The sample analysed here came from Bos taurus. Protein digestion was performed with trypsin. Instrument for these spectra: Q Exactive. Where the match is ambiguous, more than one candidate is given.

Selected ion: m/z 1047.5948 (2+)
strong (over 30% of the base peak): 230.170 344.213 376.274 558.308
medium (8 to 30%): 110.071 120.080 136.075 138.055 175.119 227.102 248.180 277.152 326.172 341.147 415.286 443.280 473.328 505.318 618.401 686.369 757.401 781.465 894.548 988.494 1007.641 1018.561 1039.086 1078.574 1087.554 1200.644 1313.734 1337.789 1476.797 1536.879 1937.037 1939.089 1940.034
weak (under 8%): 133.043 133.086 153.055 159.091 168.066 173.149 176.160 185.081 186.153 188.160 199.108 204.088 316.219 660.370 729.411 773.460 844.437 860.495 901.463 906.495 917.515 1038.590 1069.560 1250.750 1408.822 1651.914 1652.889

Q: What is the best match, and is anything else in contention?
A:
1. [+229.1629]-NVDQASGSVLLYLEK[+229.1629] | 0.99

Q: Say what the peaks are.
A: {"immonium Y": 136.075, "tag ion": 230.170, "internal LY": 277.152, "a1": 316.219, "b1": 344.213, "y1": 376.274, "a2": 415.286, "b2": 443.280, "y2": 505.318, "b3": 558.308, "y3": 618.401, "b4": 686.369, "a5": 729.411, "b5": 757.401, "y4": 781.465, "b6": 844.437, "y5": 894.548, "b7": 901.463, "b8": 988.494, "y6": 1007.641, "precursor-H2O^2": 1038.590, "precursor-NH3^2": 1039.086, "b9-H2O": 1069.560, "b9": 1087.554, "b10": 1200.644, "y9": 1250.750, "b11": 1313.734, "y10": 1337.789, "y11": 1408.822, "b12": 1476.797, "y12": 1536.879, "y13": 1651.914}

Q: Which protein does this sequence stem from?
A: Adiponectin (ADIPOQ, Q3Y5Z3), residues 188 to 202.

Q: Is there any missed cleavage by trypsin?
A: No missed sites.

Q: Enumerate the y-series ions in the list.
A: y1, y2, y3, y4, y5, y6, y9, y10, y11, y12 and y13.

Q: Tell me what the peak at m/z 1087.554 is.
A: The peak at m/z 1087.554 belongs to b9, i.e. the first 9 residues (NVDQASGSV), charge 1+.